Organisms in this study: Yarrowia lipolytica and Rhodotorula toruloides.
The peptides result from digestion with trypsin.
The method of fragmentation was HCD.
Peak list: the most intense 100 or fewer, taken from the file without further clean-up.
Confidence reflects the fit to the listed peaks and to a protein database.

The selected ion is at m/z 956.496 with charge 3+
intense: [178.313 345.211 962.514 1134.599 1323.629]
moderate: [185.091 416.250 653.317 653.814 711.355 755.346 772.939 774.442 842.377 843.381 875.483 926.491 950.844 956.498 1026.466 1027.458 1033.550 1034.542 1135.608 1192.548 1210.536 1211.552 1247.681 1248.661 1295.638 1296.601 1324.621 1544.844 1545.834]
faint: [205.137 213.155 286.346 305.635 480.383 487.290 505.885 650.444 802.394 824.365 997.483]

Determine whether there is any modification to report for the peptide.
Negative.

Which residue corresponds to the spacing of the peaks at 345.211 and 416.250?
The observed gap, 71.039, agrees with the residue mass of alanine (A), 71.037.

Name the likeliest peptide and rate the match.
* RSNYYASPSPSLPSLLTASTSSLAAPTK 99%

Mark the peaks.
y3 345.211, y4 416.250, y5 487.290, y8 774.442, y9 875.483, y10 962.514, y11 1033.550, y12 1134.599, y13 1247.681, y16 1544.844, b6 755.346, b7 842.377, b9 1026.466, b11 1210.536, b12 1323.629, b7-H2O 824.365, b11-H2O 1192.548, b12-H2O^2 653.317, b15-NH3^2 802.394, a12 1295.638, prec^3 956.498, SP internal 185.091, b12-H2O^2 M+1 653.814, b7 M+1 843.381, y12 M+1 1135.608, b12 M+1 1324.621

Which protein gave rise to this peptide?
BY PROTMAP: gi|472582346|gb|EMS20038.1| cytosolic Fe-S cluster assembly factor NAR1 [Rhodosporidium toruloides NP11] gi|647400251|emb|CDR45544.1| RHTO0S11e01816g1_1 [Rhodosporidium toruloides] (FGENESH: predicted gene_3.64, A0A0K3CAS8, Rhodotorula toruloides), residues 177 to 204.

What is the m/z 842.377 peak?
At m/z 842.377: b7, corresponding to the first 7 residues (RSNYYAS), charge 1+.

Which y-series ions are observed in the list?
y3, y4, y5, y8, y9, y10, y11, y12, y13 and y16.

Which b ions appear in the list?
b6, b7, b9, b11 and b12.